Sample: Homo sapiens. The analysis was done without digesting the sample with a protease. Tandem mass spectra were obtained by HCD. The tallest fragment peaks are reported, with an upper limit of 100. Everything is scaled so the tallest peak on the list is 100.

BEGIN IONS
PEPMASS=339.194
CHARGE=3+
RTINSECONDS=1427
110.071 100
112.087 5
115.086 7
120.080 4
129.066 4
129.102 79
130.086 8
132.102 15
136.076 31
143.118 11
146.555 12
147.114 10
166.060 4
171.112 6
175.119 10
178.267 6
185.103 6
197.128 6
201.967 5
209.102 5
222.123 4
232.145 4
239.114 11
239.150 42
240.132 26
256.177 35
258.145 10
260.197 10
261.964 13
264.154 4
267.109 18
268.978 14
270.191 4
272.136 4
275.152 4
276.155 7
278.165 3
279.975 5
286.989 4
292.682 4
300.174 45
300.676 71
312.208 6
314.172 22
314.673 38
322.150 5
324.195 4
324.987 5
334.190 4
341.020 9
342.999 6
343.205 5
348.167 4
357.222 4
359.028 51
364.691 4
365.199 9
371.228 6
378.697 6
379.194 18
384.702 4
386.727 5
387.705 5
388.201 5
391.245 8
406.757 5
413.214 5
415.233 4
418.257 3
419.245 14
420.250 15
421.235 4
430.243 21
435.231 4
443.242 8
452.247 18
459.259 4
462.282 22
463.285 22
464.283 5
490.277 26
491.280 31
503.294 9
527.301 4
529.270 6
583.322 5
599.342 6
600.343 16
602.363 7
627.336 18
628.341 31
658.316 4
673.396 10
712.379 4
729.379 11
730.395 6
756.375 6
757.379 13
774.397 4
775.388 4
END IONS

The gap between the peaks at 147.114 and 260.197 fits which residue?
The gap is 113.083, which matches leucine or isoleucine (L/I), residue mass 113.084.

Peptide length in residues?
Residues: 8.

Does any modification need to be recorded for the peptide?
Modifications to report: none.

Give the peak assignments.
  147.11 y1 +K
  260.20 y2 +I
  583.32 y5 +GHE
  430.24 y7++ +IY
  270.19 b2 +RI
  490.28 b4 +YG
  627.34 b5 +H
  314.17 b5++
  756.38 b6 +E
  378.70 b6++
  435.23 b7++ +I
  129.10 y1-H2O
  130.09 y1-NH3
  371.23 y3-H2O
  364.69 y6-H2O++
  421.24 y7-H2O++
  462.28 a4
  599.34 a5
  110.07 immonium H
  112.09 immonium R-NH3
  136.08 immonium Y

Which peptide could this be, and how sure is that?
1. RIYGHEIK	98%

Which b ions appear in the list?
b2, b4, b5, b6 and b7.

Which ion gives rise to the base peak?
m/z 110.071, ion immonium H, the immonium ion of histidine.

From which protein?
Otogelin-like protein (OTOGL, Q3ZCN5), residues 192 to 199.